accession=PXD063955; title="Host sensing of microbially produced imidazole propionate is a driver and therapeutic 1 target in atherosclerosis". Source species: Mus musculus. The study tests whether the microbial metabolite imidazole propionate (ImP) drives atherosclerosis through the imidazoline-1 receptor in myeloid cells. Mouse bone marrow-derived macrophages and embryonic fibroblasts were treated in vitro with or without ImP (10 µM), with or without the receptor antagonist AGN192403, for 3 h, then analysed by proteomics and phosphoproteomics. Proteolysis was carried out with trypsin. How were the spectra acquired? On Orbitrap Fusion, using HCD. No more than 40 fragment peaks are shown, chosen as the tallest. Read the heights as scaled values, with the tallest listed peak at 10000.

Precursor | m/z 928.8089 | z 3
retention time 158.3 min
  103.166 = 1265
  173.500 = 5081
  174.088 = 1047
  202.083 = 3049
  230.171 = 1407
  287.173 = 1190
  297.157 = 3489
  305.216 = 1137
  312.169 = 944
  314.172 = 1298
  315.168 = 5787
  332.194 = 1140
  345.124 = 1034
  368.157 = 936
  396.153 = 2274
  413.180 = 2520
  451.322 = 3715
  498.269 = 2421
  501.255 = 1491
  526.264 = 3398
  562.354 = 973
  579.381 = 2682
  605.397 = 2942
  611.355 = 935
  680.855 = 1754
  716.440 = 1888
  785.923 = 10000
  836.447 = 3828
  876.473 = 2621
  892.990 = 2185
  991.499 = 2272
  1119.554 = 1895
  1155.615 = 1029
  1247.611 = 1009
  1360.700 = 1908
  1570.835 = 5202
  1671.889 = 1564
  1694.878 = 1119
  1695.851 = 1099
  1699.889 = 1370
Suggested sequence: NSLC(+57.02)PSGGNILTPLLQQDC(+57.02)HQK(+304.21)
Confidence: secure
Modified residues: carbamidomethylation on C4, carbamidomethylation on C19 and a TMTpro tag on K22
Formula: C111[13C]7H195N33[15N]2O38S2
Theoretical neutral mass: 2783.4019 Da
Precursor error: +1.1 ppm
Intensity explained: 72%
Cleavages seen: 14 of 21
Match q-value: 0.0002
Protein's organism: Mus musculus
Stretches of unproven order: N1-S2, P5-I10, P13-L14
Fragment annotation:
mz,ion
174.088,a2
202.083,b2
287.173,a3
297.157,b3-H2O
305.216,intact tag
315.168,b3
345.124,int(C(+57.02)PS)
413.180,int(PSGGN)
451.322,y1
526.264,int(PSGGNI)
562.354,y2-NH3
579.381,y2
680.855,y8^2+
716.440,y3
785.923,y10^2+
836.447,y11^2+
876.473,y4
892.990,y12^2+
991.499,y5
1119.554,y6
1155.615,y18^2+
1247.611,y7
1360.700,y8
1570.835,y10
1671.889,y11